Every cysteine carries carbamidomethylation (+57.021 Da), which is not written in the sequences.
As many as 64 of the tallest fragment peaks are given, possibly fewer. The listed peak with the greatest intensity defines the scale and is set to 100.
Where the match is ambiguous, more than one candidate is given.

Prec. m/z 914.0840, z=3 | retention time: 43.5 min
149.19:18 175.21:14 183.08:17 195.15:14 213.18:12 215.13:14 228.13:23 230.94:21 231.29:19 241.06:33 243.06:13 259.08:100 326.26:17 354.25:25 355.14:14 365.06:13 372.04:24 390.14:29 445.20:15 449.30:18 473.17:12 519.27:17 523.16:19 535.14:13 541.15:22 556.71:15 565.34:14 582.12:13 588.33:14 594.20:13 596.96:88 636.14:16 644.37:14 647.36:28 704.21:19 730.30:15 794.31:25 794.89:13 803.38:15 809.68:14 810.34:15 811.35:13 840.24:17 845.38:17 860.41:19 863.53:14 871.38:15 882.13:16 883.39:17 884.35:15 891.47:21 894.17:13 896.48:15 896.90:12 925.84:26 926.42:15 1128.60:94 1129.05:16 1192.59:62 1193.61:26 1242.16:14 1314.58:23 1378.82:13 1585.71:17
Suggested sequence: EELNGSFLNQTEADPSVDM[+15.9949]KEQSR, 90%
PTMs: oxidation on M19
Molecular formula: C112H178N32O46S
Theoretical neutral mass: 2739.2294 Da
Bonds covered: 9 of 23
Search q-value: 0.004
From protein: Serine/arginine repetitive matrix protein 2 (Srrm2, Q8BTI8)
Position in protein: 1310-1333
Taxon: Mus musculus
Neutral mass: 2739.230 Da
Residues whose order the peaks leave open: L3-L8, N9-D14, P15-D18, Q22-S23
Explained peaks:
y1: 175.21
b2-H2O: 241.06
b2: 259.08
y3: 390.14
y4: 519.27
y10 2+: 596.96
y5: 647.36
y6: 794.31
y23 3+: 871.38
y16 2+: 925.84
y10: 1192.59
y10 iso1: 1193.61

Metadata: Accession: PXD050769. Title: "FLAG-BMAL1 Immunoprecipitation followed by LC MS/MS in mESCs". Sample: Mus musculus. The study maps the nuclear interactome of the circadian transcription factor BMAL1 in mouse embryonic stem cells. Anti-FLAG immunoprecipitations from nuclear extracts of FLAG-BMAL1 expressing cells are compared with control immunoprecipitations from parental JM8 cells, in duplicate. Sample details: strain: embryonic stem cells; material: nuclear extract; genotype: FLAG-BMAL1 expressing; treatment: anti-FLAG immunoprecipitation; extract: anti-FLAG pull-down, on-bead tryptic digest. Digestion: trypsin. The fragmentation method was HCD, and the measurements were made on LTQ Orbitrap. The fragment scans are low resolution (about ±0.5 m/z).